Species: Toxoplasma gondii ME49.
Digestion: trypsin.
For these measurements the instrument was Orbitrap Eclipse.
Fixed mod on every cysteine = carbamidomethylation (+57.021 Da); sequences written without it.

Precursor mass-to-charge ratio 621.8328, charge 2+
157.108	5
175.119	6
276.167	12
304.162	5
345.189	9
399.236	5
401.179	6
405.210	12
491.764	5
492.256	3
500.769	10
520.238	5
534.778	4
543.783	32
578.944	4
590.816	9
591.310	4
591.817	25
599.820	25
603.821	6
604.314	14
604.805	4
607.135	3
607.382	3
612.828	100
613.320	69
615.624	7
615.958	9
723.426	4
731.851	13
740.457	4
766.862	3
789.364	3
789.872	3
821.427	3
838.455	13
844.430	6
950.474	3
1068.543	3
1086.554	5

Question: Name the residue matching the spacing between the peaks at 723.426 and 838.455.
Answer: Peak-to-peak difference 115.029; matches aspartate (D), residue mass 115.027.

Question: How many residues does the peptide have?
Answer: 10 amino acid residues.

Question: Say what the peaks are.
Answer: 175.119: y1, 276.167: y2, 405.210: y3, 520.238: y4, 844.430: y7, 500.769: y8²⁺, 399.236: b3, 723.426: b6, 838.455: b7, 1068.543: b9, 534.778: b9²⁺, 157.108: y1-H2O, 491.764: y8-H2O²⁺, 492.256: y8-NH3²⁺, 821.427: b7-NH3, 950.474: b8-NH3, 612.828: parent-H2O²⁺, 613.320: parent-NH3²⁺, 401.179: RDE internal

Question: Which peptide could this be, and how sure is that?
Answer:
#1 LERPARDETR (0.99)